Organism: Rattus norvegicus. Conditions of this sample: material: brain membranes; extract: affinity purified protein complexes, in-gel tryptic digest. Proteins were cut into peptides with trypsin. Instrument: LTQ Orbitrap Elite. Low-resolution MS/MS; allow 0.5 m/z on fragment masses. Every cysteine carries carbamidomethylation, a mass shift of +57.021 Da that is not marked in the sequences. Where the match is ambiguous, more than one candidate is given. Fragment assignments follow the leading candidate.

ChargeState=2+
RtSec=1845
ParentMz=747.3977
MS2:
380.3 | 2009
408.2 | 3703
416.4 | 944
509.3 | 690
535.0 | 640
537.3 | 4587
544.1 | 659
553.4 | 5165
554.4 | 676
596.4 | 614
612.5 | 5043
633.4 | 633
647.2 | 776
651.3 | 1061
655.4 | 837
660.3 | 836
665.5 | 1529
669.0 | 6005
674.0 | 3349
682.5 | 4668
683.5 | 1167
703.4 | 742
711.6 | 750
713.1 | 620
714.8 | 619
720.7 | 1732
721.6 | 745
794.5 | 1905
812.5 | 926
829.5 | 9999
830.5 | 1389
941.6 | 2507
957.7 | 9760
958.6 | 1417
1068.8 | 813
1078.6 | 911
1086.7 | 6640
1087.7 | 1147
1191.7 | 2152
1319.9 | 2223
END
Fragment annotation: {"y6": 829.5, "y7": 957.7, "y8": 1086.7, "y10++": 669.0, "y4": 553.4, "y9++": 612.5, "y5": 682.5, "b4": 537.3, "b3": 408.2, "b7": 941.6, "b10 or y10-NH3": 1319.9, "b9": 1191.7, "a3": 380.3, "b6-H2O": 794.5, "b5": 665.5, "y7 13C": 958.6, "y6 13C": 830.5, "y5 13C": 683.5, "y8 13C": 1087.7, "y3": 416.4, "b6": 812.5, "b8": 1078.6, "a4": 509.3, "y4 13C": 554.4, "y8++": 544.1, "y8-H2O++": 535.0, "b9++": 596.4}
Hits: {"[Formyl]-ELHEKFEHLKR": 0.90}
Modified residues: formylation on the N-terminus; Elemental formula: C67H104N20O19; Calculated monoisotopic mass: 1492.7787 Da; Error: +1.5 ppm; From protein: Septin-8 (Septin8, B0BNF1); Species: Rattus norvegicus; Neutral mass: 1492.781 Da; Residues whose order the peaks leave open: K10-R11